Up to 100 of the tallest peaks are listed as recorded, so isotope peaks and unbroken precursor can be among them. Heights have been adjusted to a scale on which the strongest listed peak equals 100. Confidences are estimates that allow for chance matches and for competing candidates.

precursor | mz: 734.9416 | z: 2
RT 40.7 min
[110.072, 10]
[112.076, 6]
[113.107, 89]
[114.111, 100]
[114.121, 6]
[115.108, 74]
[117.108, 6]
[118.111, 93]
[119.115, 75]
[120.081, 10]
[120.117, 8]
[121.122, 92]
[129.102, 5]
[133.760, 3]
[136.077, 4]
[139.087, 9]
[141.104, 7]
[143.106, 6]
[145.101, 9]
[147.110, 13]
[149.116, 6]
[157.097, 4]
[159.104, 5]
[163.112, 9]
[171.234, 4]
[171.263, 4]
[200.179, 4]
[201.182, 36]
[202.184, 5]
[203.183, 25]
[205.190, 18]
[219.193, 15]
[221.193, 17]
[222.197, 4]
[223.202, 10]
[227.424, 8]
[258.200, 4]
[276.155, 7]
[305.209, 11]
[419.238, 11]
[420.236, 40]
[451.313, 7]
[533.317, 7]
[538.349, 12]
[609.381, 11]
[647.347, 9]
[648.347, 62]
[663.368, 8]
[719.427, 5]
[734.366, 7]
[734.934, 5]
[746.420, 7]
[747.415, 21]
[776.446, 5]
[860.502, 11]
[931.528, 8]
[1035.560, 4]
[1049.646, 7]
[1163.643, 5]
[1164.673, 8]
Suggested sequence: [iTRAQ8plex]-DLDVLASK[iTRAQ8plex]
ID confidence: almost certain, 99%
PTMs: an iTRAQ 8-plex tag on the N-terminus and an iTRAQ 8-plex tag on K8
Theoretical neutral mass: 1467.8758 Da
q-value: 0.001
Measured neutral mass: 1467.869 Da
Matched peaks:
| m/z | ion |
|---|---|
| 113.11 | tag reporter |
| 114.11 | tag reporter |
| 114.12 | tag reporter |
| 115.11 | tag reporter |
| 117.11 | tag reporter |
| 118.11 | tag reporter |
| 119.12 | tag reporter |
| 120.12 | tag reporter |
| 121.12 | tag reporter |
| 305.21 | tag ion |
| 420.24 | b1 |
| 451.31 | y1 |
| 533.32 | b2 |
| 538.35 | y2 |
| 609.38 | y3 |
| 648.35 | b3 |
| 747.42 | b4 |
| 860.50 | b5 |
| 931.53 | b6 |
| 1049.65 | y7 |

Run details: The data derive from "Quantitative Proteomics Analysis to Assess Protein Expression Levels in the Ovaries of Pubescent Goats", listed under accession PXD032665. The sample was sourced from Capra hircus. Recorded for this sample: strain: Anhui white goat; material: ovary; itraq mix: prepubertal and pubertal ovaries. Protease for the digest: trypsin. The experiment used Q Exactive HF as its mass spectrometer.